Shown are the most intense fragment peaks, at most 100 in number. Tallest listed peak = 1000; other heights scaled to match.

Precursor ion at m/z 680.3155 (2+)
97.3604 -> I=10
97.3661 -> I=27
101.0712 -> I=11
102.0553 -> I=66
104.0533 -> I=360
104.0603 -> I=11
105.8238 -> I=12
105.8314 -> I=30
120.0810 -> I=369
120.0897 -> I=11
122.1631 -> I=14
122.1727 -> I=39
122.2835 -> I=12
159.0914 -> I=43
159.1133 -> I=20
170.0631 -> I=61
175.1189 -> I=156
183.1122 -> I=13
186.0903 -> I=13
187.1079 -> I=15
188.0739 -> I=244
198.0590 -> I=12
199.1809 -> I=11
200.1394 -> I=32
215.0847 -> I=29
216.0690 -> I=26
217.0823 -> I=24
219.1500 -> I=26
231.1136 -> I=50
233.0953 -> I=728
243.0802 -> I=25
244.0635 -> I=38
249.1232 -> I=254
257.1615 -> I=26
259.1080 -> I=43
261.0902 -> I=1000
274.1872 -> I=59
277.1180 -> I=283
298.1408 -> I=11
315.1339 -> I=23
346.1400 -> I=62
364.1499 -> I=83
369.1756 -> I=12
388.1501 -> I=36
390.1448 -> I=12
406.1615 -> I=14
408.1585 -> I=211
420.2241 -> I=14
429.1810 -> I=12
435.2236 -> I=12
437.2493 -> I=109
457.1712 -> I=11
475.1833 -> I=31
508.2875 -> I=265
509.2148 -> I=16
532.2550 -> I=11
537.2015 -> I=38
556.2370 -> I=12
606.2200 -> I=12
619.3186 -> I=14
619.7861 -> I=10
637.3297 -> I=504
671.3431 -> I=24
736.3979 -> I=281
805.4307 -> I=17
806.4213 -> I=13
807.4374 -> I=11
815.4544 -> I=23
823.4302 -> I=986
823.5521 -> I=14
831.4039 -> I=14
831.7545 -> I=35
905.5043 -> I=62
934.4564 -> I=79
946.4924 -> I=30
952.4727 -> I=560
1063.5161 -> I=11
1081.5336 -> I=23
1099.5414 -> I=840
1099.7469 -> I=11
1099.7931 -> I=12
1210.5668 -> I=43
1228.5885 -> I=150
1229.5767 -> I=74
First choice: MEFESVEAYVR (prob. 0.99)
Modifications: none
Monoisotopic mass: 1358.6177 Da
Precursor mass error: -0.9 ppm
From protein: DNA-binding protein (Pden_2263, A1B4B1)
Observed mass: 1358.616 Da
Interpreted peaks:
102.06 imm(E)
104.05 imm(M)
120.08 imm(F)
159.11 int. SV-CO
175.12 y1
187.11 int. SV
217.08 int. ES
233.10 a2
243.08 b2-H2O
249.12 int. EF-CO
257.16 y2-NH3
259.11 int. EF-H2O
261.09 b2
274.19 y2
277.12 int. EF
346.14 int. FES-H2O
364.15 int. FES
388.15 int. EFE-H2O
390.14 b3-H2O
406.16 int. EFE
408.16 b3
420.22 y3-NH3
437.25 y3
508.29 y4
537.20 b4
606.22 b5-H2O
619.32 y5-H2O
637.33 y5
736.40 y6
823.43 y7
934.46 y8-H2O
952.47 y8
1081.53 y9-H2O
1099.54 y9
1210.57 y10-H2O
1228.59 y10

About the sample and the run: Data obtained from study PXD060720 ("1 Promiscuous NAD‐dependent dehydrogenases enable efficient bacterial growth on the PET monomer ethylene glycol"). Sample source (organism): Paracoccus denitrificans SD1. Sample details: material: cells. Protein digestion was performed with trypsin. Run on Orbitrap Exploris 480, fragmented with HCD.